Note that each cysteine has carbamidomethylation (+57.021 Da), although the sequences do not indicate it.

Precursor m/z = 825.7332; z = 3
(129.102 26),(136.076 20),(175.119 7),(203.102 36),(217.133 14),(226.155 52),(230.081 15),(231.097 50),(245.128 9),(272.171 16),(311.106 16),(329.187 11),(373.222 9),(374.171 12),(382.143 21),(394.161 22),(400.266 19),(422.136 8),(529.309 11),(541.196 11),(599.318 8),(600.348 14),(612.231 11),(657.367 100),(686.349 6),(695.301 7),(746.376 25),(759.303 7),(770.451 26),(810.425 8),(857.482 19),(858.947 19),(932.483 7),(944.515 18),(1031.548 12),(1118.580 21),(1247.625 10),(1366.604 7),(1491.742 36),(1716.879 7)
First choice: TEYM[Oxidation]AFPKPFESSSSIGAEKPR (secure, 99%)
Modified residues: oxidation on M4
Formula: C110H167N27O36S
Theoretical neutral mass: 2474.1788 Da
Precursor mass error: -0.4 ppm
Share of listed intensity explained: 93%
Protein match: Pericentriolar material 1 protein (PCM1, Q15154)
Species: Homo sapiens
Residues the ladder does not order: T1-E2, P9-F10
Ions assigned:
mz,ion
175.12,y1+
272.17,y2+
400.27,y3+
529.31,y4+
600.35,y5+
657.37,y6+
329.19,y6++
770.45,y7+
857.48,y8+
944.52,y9+
1031.55,y10+
1118.58,y11+
1247.63,y12+
1491.74,y14+
746.38,y14++
810.43,y15++
1716.88,y16+
858.95,y16++
932.48,y17++
231.10,b2+
394.16,b3+
541.20,b4+
612.23,b5+
759.30,b6+
695.30,b6-CH4SO+
203.10,a2+
217.13,int(FP-CO)
226.16,int(PK)
245.13,int(FP)
311.11,int(YM[Oxidation])
373.22,int(FPK)
374.17,int(PFE)
382.14,int(YM[Oxidation]A)
599.32,int(PKPFE)
686.35,int(PKPFES)
136.08,immonium Y

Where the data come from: The analysed material came from Homo sapiens. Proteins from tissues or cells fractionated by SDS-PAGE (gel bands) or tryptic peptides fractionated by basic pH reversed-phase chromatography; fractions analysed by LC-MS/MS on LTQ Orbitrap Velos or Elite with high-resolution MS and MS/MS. Sample details: clinical group: histologically normal; time: adult; material: testis; extract: basic reversed-phase peptide fractionation; method: basic reversed-phase fractionation, LTQ Orbitrap Elite; fraction: 18. The peptides come from proteins digested with trypsin. Fragmentation: HCD.